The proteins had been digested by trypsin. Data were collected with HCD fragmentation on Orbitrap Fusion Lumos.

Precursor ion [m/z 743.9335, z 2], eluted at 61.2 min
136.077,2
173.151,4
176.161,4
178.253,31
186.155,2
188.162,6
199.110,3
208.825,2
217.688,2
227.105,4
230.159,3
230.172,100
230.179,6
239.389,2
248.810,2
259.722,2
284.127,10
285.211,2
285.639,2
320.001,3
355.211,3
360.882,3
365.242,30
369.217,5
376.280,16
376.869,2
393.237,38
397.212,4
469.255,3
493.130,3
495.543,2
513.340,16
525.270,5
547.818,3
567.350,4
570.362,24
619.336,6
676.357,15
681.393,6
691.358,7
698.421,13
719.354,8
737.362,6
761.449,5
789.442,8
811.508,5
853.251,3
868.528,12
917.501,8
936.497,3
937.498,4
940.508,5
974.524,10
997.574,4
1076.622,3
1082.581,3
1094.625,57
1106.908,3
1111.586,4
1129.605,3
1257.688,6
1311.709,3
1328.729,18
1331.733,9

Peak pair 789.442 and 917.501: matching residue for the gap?
Subtraction gives 128.059, which matches the residue mass of glutamine (Q) (128.059).

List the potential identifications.
(tmt)-YPEGIQGHK(tmt) (prob. 0.99)

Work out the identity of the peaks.
136.077 immonium Y | 199.110 internal PE-CO | 227.105 internal PE | 230.172 cleaved tag | 284.127 internal PEG | 365.242 a1 | 376.280 y1 | 393.237 b1 | 397.212 internal PEGI | 513.340 y2 | 525.270 internal PEGIQ | 547.818 y8^2+ | 570.362 y3 | 619.336 b3 | 676.357 b4 | 681.393 y4-NH3 | 698.421 y4 | 761.449 a5 | 789.442 b5 | 811.508 y5 | 868.528 y6 | 917.501 b6 | 974.524 b7 | 997.574 y7 | 1076.622 y8-H2O | 1094.625 y8 | 1111.586 b8

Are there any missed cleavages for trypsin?
Missed cleavages: none.

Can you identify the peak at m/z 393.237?
Ion b1 is the peak at m/z 393.237: the first residue (Y), charge 1+.

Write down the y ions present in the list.
y1, y2, y3, y4, y5, y6, y7 and y8.